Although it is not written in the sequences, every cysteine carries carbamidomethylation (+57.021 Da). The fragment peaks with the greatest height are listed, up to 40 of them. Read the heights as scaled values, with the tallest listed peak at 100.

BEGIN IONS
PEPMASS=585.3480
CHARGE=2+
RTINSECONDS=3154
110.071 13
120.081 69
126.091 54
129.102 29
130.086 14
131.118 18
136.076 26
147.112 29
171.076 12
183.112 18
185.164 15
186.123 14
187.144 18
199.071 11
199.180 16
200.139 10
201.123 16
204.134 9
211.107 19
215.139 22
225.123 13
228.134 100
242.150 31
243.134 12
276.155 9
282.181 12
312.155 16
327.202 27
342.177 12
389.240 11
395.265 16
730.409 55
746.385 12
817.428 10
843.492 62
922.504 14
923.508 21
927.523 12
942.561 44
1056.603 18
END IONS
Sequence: INVINNLLEK
Confidence: 99%
Modifications: none | Chemical formula: C52H92N14O16 | Theoretical neutral mass: 1168.6816 Da | Error: -0.1 ppm | Explained intensity: 52% | Cleavages seen: 7 of 9
Annotated peaks:
mz,ion
129.10,y1-18
130.09,y1-17
147.11,y1
200.14,a2
211.11,b2-17
215.14,LE-28 internal
225.12,LE-18 internal
228.13,b2
243.13,LE internal
276.16,y2
327.20,b3
342.18,INN internal
389.24,y3
730.41,y6
843.49,y7
942.56,y8
1056.60,y9

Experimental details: The digest was prepared with trypsin. Tandem mass spectra were obtained on Orbitrap Fusion by means of HCD fragmentation.